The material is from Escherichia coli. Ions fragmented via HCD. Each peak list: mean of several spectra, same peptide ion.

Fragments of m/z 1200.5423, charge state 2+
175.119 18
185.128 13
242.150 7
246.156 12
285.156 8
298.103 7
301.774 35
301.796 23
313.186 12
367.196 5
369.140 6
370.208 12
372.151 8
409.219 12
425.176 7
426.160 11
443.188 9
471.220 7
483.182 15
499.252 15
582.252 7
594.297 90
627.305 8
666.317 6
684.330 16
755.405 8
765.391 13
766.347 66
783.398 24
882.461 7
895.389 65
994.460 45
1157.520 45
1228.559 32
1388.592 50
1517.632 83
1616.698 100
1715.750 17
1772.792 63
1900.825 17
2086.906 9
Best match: ALQGEQGVVEC[Carboxymethyl]AYVEGDGQYAR, 99%
Mods: carboxymethylation on C11
Molecular formula: C101H154N28O38S
Intensity explained: 54%
Protein: Malate dehydrogenase (mdh, P61889)
Location: 241-262
Protein's organism: Escherichia coli
Assignments:
175.119 18 y1+
185.128 13 b2+
242.150 7 internal LQ
246.156 12 y2+
285.156 8 internal QGV
298.103 7 none
301.774 35 none
301.796 23 none
313.186 12 b3+
367.196 5 none
369.140 6 none
370.208 12 b4+
372.151 8 internal GEQG
409.219 12 y3+
425.176 7 none
426.160 11 none
443.188 9 internal QGEQ
471.220 7 none
483.182 15 none
499.252 15 b5+
582.252 7 none
594.297 90 y5+
627.305 8 b6+
666.317 6 b7-H2O+
684.330 16 b7+
755.405 8 a8+
765.391 13 b8-H2O+
766.347 66 y7+
783.398 24 b8+
882.461 7 b9+
895.389 65 y8+
994.460 45 y9+
1157.520 45 y10+
1228.559 32 y11+
1388.592 50 none
1517.632 83 none
1616.698 100 none
1715.750 17 none
1772.792 63 none
1900.825 17 none
2086.906 9 none